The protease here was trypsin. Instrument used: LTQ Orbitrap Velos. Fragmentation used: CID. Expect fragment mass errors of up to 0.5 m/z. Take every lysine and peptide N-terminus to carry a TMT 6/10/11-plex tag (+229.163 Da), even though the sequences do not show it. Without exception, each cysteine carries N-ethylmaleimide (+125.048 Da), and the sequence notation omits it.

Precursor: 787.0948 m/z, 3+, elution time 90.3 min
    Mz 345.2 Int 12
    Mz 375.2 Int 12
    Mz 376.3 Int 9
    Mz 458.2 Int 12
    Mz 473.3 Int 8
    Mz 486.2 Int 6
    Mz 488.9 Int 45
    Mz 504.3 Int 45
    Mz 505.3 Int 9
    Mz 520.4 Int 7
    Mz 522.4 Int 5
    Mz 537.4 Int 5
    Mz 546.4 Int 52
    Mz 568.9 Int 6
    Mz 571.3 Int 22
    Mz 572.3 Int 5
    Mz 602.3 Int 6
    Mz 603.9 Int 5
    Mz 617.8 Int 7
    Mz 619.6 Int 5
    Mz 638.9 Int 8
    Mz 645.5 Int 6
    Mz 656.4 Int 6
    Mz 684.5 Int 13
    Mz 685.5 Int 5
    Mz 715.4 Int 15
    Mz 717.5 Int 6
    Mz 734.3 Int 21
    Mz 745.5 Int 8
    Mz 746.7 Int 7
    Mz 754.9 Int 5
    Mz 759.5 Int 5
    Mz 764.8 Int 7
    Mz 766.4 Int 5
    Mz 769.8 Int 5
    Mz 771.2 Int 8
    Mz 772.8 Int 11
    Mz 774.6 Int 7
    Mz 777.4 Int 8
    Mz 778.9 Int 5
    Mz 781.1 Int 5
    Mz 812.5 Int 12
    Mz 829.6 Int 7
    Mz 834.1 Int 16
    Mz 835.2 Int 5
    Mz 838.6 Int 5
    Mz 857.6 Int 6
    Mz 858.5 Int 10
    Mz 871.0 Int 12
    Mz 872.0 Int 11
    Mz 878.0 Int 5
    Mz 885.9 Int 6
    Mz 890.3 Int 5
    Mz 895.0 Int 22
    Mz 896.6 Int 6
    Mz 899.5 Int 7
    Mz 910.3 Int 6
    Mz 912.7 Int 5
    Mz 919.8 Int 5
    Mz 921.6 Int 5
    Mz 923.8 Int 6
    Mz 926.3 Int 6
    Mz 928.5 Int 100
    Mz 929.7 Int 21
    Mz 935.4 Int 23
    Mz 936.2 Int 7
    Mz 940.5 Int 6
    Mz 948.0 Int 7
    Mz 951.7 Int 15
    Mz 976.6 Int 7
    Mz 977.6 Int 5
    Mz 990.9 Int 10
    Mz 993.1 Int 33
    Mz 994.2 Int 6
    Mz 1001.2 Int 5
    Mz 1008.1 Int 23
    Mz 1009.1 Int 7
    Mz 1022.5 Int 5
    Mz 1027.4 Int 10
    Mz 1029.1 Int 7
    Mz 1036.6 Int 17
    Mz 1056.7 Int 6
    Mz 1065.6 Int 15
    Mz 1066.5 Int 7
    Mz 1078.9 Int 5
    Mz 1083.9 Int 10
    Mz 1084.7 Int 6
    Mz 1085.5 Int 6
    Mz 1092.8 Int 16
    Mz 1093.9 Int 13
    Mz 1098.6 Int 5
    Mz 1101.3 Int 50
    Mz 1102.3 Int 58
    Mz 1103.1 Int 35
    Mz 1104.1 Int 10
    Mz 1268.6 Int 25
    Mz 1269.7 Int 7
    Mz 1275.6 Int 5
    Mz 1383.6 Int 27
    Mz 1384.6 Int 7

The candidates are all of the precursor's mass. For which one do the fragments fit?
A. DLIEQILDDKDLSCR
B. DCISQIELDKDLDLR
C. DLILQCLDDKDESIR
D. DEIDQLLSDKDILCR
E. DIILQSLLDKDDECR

C
Compare the matched b and y ions: 9 for A, 5 for B, 24 for C, 6 for D and 13 for E.

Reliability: 0.99
Matched peaks:
375.2  y3
504.3  y4
976.6  y6
488.9  y6²⁺
546.4  y7²⁺
603.9  y8²⁺
895.0  y12²⁺
951.7  y13²⁺
1008.1  y14²⁺
345.2  b1
458.2  b2
571.3  b3
684.5  b4
812.5  b5
1268.6  b8
1383.6  b9
871.0  b10²⁺
928.5  b11²⁺
993.1  b12²⁺
1036.6  b13²⁺
1092.8  b14²⁺
486.2  y4-H2O
1022.5  b6-H2O
1027.4  b13-H2O²⁺
505.3  y4 13C
572.3  b3 13C
685.5  b4 13C
977.6  y6 13C
1269.7  b8 13C
1384.6  b9 13C